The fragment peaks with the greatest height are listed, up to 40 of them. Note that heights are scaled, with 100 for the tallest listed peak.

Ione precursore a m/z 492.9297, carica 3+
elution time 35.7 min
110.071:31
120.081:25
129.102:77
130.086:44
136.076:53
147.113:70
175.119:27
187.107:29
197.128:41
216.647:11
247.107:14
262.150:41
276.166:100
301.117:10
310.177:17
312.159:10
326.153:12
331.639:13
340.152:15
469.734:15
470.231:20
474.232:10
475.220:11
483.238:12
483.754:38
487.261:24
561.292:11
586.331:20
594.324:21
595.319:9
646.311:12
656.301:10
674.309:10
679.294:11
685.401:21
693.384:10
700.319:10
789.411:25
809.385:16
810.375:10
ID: unknown
Neutral mass: 1475.767 Da

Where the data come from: Organism: Mus musculus. Sample conditions: strain: C57BL/6; material: jejunum enterocytes. Proteins were cut into peptides with trypsin. Frag. method: HCD.